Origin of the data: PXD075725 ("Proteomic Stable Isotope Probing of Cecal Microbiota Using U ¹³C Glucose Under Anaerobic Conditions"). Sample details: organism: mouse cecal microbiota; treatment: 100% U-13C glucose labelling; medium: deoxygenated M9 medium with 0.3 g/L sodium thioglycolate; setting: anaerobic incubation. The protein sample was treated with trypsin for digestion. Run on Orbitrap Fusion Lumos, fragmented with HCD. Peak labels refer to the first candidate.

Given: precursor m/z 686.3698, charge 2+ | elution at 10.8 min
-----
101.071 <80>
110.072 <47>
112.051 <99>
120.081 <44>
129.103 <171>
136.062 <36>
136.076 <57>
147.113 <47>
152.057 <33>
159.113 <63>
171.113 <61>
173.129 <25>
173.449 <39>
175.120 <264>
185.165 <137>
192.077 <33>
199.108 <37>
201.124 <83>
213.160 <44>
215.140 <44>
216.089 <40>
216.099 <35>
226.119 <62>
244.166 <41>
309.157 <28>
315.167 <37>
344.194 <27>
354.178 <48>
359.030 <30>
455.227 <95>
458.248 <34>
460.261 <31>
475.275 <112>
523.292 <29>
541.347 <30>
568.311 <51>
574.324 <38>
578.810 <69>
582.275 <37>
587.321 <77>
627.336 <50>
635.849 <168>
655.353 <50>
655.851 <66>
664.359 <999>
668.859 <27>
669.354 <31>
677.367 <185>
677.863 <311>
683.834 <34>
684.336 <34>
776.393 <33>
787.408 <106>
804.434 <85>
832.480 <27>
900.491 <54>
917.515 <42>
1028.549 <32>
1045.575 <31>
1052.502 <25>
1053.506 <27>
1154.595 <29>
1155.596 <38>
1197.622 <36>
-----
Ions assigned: 175.120 y1, 475.275 y4, 804.434 y7, 917.515 y8, 1045.575 y9, 523.292 y9 2+, 587.321 y10 2+, 635.849 y11 2+, 199.108 b2, 455.227 b4, 568.311 b5, 669.354 b6, 1197.622 b11, 458.248 y4-NH3, 787.408 y7-NH3, 900.491 y8-NH3, 1028.549 y9-NH3, 578.810 y10-NH3 2+, 627.336 y11-NH3 2+, 309.157 b3-H2O, 171.113 a2, 677.367 parent-H2O 2+, 677.863 parent-NH3 2+, 173.129 TV-CO internal, 201.124 TV internal, 215.140 IT internal, 226.119 PQ internal, 354.178 PQQ internal, 101.071 Q immonium
Rank 1: TPQQITVEGSRR (firm)
Mods: none
Calculated mass: 1370.7266 Da
Mass error: -1.1 ppm
Matched intensity: 47%
Bond coverage: 8 of 11
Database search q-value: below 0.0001
Residues whose order the peaks leave open: V7-E8, G9-R11